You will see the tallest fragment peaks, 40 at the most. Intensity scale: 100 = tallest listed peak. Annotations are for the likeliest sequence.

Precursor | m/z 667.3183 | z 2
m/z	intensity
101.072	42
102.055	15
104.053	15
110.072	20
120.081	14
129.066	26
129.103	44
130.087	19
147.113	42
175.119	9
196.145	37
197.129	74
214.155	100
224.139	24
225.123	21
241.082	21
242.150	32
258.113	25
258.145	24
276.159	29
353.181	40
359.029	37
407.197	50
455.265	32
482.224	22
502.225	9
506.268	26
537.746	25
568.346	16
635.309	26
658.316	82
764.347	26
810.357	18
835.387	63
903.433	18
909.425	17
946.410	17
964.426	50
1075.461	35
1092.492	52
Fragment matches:
  214.155 a2
  658.316 precursor-18(2+)
  835.387 y7
  1092.492 y9
  407.197 y3
  964.426 y8
  129.103 y1-18
  101.072 a1
  147.113 y1
  353.181 b3-17
  1075.461 y9-17
  242.150 b2
  276.159 y2
  506.268 y4
  764.347 y6
  635.309 y5
  537.746 y9-18(2+)
  258.145 y2-18
  224.139 b2-18
  482.224 b4-17
  225.123 b2-17
  130.087 y1-17
  810.357 b7-18
  909.425 b8-18
  102.055 imm(E)
  104.053 imm(M)
Shortlist:
#1 QIQEAEEVMEK - very high
Modifications: none; Molecular formula: C55H92N14O22S; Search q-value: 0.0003; Organism: Gallus gallus; Precursor neutral mass: 1332.622 Da; Order taken from the database: Q1-I2

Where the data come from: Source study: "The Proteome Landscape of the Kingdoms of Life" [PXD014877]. Sample conditions: organism: Gallus gallus; fraction: high-pH fraction 7. Digestion enzyme: trypsin. The instrument was Q Exactive, and the fragmentation method was HCD.